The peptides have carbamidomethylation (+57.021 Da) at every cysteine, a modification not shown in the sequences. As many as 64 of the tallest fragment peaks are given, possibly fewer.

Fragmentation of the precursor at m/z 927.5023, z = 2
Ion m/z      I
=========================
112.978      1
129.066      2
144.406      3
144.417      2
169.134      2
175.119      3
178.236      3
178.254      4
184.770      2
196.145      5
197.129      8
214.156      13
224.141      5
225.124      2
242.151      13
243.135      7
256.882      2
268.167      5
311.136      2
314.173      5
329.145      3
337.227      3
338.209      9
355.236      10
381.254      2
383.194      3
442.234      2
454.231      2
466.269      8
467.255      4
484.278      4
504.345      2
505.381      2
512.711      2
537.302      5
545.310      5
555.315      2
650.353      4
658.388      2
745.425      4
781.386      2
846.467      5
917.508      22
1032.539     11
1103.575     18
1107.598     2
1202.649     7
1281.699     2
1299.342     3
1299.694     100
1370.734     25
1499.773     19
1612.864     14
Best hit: QLLEAPVADATSILQER
Confidence: 99%
Mods: none
Elemental formula: C80H136N22O28
Theoretical neutral mass: 1852.9894 Da
Mass error: +0.3 ppm
Matched intensity: 88%
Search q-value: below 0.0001
Protein: Protein transport protein SEC23 (sec-23, Q9U2Z1)
Protein's organism: Caenorhabditis elegans
Residues the ladder does not order: Q1-L2, L14-E16
Peak annotations: int PV-CO at 169.134, y1 at 175.119, int PV at 197.129, a2 at 214.156, b2-H2O at 224.141, b2-NH3 at 225.124, b2 at 242.151, int LE at 243.135, int APV at 268.167, int LEA at 314.173, b3-H2O at 337.227, b3-NH3 at 338.209, b3 at 355.236, int PVAD at 383.194, int PVADA at 454.231, b4-H2O at 466.269, b4-NH3 at 467.255, b4 at 484.278, b5-H2O at 537.302, y4 at 545.310, b5 at 555.315, y12++ at 650.353, y5 at 658.388, y6 at 745.425, y7 at 846.467, y8 at 917.508, y9 at 1032.539, y10 at 1103.575, y11 at 1202.649, y12-H2O at 1281.699, y12 at 1299.694, y13 at 1370.734, y14 at 1499.773, y15 at 1612.864

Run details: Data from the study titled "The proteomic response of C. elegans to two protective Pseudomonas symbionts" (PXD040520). Sample source (organism): Caenorhabditis elegans. About 1,500 worms per replicate were lysed with SDS/guanidinium buffer, sonicated with glass beads, reduced, alkylated and digested by SP3. Label-free DDA HCD nanoLC-MS/MS used a 2 h gradient on a 50 cm C18 column with an Orbitrap Fusion Lumos. The sample: material: whole body; genotype: wild type; treatment: Pseudomonas lurida MYb11; time: 12 h post L4 (young adult); medium: peptone-free medium plates. The proteins underwent trypsin digestion. Acquisition: HCD on Orbitrap Fusion Lumos.